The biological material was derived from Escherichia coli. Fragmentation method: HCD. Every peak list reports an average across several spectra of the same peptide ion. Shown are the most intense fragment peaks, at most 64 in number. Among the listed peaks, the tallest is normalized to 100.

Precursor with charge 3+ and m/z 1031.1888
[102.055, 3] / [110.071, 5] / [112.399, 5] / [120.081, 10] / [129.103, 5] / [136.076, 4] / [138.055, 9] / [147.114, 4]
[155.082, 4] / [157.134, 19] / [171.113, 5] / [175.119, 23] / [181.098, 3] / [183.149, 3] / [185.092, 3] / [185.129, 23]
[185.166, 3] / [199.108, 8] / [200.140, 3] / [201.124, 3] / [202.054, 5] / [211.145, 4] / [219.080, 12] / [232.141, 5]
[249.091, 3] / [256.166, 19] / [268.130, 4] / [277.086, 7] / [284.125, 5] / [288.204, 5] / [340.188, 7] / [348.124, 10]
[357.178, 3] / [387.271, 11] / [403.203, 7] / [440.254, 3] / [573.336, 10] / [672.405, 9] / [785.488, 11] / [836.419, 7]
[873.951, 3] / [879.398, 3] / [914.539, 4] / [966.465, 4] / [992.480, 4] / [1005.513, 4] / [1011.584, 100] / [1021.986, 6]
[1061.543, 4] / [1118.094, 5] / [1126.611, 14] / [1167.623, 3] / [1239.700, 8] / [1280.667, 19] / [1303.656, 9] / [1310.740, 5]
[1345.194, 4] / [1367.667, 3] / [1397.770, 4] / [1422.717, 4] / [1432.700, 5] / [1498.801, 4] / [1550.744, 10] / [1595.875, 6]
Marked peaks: 102.055 [immonium E], 120.081 [immonium F], 157.134 [a2], 171.113 [int(PT-CO)], 175.119 [y1], 181.098 [int(PT-H2O)], 185.129 [b2], 199.108 [int(PT)], 219.080 [int(AM[+15.9949])], 249.091 [int(M[+15.9949]E-CO)], 256.166 [b3], 277.086 [int(M[+15.9949]E)], 288.204 [y2], 340.188 [int(PEL)], 348.124 [int(AM[+15.9949]E)], 357.178 [int(PTSA)], 387.271 [y3], 403.203 [b4], 573.336 [y5], 672.405 [y6], 785.488 [y7], 873.951 [y16++], 914.539 [y8], 1011.584 [y9], 1061.543 [y19++], 1118.094 [y20++], 1126.611 [y10], 1167.623 [y21++], 1239.700 [y11], 1280.667 [y23++], 1310.740 [y12], 1345.194 [y24++], 1397.770 [y13], 1432.700 [b13-CH4SO], 1498.801 [y14], 1595.875 [y15]
Interpretation: ALAM[+15.9949]EPEVLLFDEPTSALDPELVGEVLR and a sodium ion in place of a proton (+21.982 Da), position not fixed by the fragments - 99%
Taxon: Escherichia coli